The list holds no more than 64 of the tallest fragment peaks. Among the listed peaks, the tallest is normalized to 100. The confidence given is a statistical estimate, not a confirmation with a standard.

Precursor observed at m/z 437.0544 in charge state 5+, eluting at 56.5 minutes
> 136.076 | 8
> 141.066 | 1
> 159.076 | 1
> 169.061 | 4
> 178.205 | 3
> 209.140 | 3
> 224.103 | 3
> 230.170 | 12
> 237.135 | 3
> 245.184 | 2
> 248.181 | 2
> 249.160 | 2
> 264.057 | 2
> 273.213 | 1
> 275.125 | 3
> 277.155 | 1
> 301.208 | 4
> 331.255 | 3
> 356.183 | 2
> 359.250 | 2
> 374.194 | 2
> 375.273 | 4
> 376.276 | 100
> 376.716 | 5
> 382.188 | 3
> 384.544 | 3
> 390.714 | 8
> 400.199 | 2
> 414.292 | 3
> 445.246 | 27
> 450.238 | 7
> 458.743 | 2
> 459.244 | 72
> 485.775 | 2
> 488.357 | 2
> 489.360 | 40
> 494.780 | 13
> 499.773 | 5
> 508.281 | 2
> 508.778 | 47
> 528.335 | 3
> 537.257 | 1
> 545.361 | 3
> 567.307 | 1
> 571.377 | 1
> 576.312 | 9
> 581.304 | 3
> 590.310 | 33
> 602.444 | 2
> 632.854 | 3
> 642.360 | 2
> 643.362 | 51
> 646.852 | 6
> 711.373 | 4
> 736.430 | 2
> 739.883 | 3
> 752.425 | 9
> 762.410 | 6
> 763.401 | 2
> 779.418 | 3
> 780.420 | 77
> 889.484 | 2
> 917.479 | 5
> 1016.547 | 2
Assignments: [(136.076, "immonium Y"), (141.066, "GT-H2O internal"), (159.076, "GT internal"), (209.140, "HV-CO internal"), (230.170, "intact tag"), (237.135, "HV internal"), (245.184, "y2 2+"), (249.160, "YL-CO internal"), (273.213, "a1"), (275.125, "HH internal"), (277.155, "YL internal"), (301.208, "b1"), (359.250, "y1-NH3"), (374.194, "HHV internal"), (376.276, "y1"), (390.714, "b5 2+"), (400.199, "HVY internal"), (414.292, "b2"), (450.238, "b6-H2O 2+"), (459.244, "b6 2+"), (489.360, "y2"), (499.773, "b7-H2O 2+"), (508.778, "b7 2+"), (528.335, "b3"), (537.257, "HHVY internal"), (581.304, "b8-H2O 2+"), (590.310, "b8 2+"), (602.444, "y3"), (643.362, "b4"), (646.852, "b9 2+"), (711.373, "b10 2+"), (739.883, "b11 2+"), (752.425, "a5"), (762.410, "b5-H2O"), (763.401, "b5-NH3"), (780.420, "b5"), (889.484, "a6"), (917.479, "b6"), (1016.547, "b7")]
Proposed sequence: (tmt)-ALNDHHVYLEGTLLK(tmt)
Chance of being right: 99%
Modifications: a TMT 6/10/11-plex tag on the N-terminus and a TMT 6/10/11-plex tag on K15
Chemical formula: C94[13C]8H163N23[15N]2O27
Monoisotopic mass: 2180.2359 Da
Precursor error: -0.1 ppm
Organism: Mus musculus
Measured neutral mass: 2180.236 Da
Order taken from the database: none

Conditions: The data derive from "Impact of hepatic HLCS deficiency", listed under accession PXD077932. Material from Mus musculus was analysed. Experimental condition: run type: fraction series; material: liver; genotype: Hlcs floxed; time: 24 h fasted; tmt mix: eGFP-injected control and iCre-injected Hlcs liver knockout; fraction: 7. Digestion: trypsin. Setup: Orbitrap Fusion Lumos, HCD.